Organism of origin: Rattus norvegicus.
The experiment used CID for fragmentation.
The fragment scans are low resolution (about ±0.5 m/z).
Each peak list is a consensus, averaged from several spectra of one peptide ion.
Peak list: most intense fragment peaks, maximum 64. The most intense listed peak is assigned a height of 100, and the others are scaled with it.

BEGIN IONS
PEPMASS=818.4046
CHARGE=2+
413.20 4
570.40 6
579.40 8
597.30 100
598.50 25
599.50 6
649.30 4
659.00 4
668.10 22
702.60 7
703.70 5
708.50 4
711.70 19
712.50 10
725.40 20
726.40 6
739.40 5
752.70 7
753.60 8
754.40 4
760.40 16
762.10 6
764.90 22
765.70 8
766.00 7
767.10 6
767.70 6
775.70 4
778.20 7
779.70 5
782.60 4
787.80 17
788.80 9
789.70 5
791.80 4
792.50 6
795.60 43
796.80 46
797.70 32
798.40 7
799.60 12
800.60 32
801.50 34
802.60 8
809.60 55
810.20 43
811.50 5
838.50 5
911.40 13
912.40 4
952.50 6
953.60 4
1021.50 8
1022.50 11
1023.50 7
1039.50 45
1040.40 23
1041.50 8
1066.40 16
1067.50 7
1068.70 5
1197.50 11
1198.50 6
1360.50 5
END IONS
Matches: {"LTSHMNNLQPSHTR": 0.99}
Modified residues: none
Formula: C67H110N24O22S
Calculated monoisotopic mass: 1634.7947 Da
Matched intensity: 49%
Cleavages seen: 10 of 13
From protein: NADH-ubiquinone oxidoreductase chain 4 (Mt-nd4, P05508)
Location: 419-432
Species: Rattus norvegicus
Labelled peaks: y(5) at 597.30, p-H2O++ at 809.60, b(9) at 1039.50, p-NH3++ at 810.20, b(9) 13C at 1040.40, y(11)++ at 668.10, y(6) at 725.40, y(12)++ at 711.70, y(9) at 1066.40, b(8) at 911.40, y(10) at 1197.50, b(9)-NH3 at 1022.50, b(9)-H2O at 1021.50, b(7) at 798.40, b(9)-NH3 13C at 1023.50, y(9) 13C at 1067.50, y(8) at 952.50, y(10) 13C at 1198.50, y(6) 13C at 726.40, y(7) at 838.50, b(12) at 1360.50, b(8) 13C at 912.40, y(8) 13C at 953.60, y(3) at 413.20